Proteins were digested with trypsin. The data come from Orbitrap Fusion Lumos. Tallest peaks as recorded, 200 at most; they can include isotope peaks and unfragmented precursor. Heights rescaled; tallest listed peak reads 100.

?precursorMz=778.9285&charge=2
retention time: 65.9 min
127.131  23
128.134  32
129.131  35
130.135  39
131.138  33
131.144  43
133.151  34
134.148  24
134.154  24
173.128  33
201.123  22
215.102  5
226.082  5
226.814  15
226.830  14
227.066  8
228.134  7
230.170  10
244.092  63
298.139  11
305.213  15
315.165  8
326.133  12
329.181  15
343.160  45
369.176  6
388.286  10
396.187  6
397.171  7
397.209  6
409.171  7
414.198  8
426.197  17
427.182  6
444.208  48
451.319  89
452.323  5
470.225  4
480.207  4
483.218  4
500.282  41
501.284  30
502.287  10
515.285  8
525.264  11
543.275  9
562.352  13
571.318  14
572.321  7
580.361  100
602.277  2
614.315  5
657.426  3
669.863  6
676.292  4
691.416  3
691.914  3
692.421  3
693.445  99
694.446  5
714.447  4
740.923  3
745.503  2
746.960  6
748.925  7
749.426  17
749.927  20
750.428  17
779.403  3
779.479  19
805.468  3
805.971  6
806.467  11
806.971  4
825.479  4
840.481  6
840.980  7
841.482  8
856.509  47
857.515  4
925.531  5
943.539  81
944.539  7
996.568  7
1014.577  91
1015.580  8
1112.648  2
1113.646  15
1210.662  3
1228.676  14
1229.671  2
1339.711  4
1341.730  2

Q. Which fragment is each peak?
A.
  451.319 y1 +K[TMTpro]
  580.361 y2 +E
  693.445 y3 +L
  856.509 y4 +Y
  943.539 y5 +S
  1014.577 y6 +A
  1113.646 y7 +V
  1228.676 y8 +D
  201.123 b2 +TV
  329.181 b3 +Q
  444.208 b4 +D
  543.275 b5 +V
  614.315 b6 +A
  562.352 y2-H2O
  925.531 y5-H2O
  996.568 y6-H2O
  1210.662 y8-H2O
  1339.711 y9-NH3
  669.863 y9-H2O²⁺
  426.197 b4-H2O
  427.182 b4-NH3
  525.264 b5-H2O
  173.128 a2
  515.285 a5
  215.102 internal DV
  228.134 internal VQ
  244.092 internal QD
  343.160 internal VQD
  414.198 internal QDVA
  305.213 cleaved tag
  127.131 reporter
  128.134 reporter
  129.131 reporter
  130.135 reporter
  131.138 reporter
  131.144 reporter
  133.151 reporter
  134.148 reporter
  134.154 reporter
  452.323 y1 iso1
  694.446 y3 iso1
  857.515 y4 iso1
  944.539 y5 iso1
  1015.580 y6 iso1
  1229.671 y8 iso1

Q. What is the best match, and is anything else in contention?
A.
#1 TVQDVASYLEK[TMTpro]: 0.99